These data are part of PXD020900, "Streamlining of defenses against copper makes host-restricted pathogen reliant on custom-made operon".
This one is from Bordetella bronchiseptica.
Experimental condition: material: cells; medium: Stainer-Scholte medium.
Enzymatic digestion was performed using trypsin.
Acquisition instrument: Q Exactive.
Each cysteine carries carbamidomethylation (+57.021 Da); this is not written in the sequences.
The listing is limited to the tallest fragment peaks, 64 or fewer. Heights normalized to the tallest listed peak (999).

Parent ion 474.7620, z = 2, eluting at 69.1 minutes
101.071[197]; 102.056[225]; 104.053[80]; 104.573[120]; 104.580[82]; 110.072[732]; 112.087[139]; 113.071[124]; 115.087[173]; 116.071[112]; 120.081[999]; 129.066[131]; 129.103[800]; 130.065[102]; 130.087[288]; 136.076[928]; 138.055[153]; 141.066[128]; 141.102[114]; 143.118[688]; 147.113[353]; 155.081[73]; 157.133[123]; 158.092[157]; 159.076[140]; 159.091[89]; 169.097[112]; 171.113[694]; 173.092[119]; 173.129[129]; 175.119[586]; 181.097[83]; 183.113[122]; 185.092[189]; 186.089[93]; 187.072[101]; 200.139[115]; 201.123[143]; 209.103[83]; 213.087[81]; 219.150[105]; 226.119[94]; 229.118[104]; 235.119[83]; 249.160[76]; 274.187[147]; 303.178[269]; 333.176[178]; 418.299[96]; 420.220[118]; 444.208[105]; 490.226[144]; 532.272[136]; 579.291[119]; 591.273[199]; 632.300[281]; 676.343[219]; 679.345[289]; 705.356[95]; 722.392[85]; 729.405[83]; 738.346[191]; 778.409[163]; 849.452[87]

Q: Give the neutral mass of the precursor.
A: First m/z − 1.00728, then × 2: 947.509 Da.

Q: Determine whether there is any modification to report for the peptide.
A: Modifications to report: none.

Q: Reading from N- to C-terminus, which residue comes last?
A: K, lysine.

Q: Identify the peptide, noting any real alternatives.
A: VAVFAQGEK 0.99

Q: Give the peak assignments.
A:
m/z 101.07: immonium Q
m/z 102.06: immonium E
m/z 120.08: immonium F
m/z 129.10: y1-H2O
m/z 130.09: y1-NH3
m/z 143.12: a2
m/z 147.11: y1
m/z 171.11: b2
m/z 333.18: y3
m/z 444.21: y4-NH3
m/z 532.27: y5
m/z 679.35: y6
m/z 778.41: y7
m/z 849.45: y8

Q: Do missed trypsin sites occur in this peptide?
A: No, none.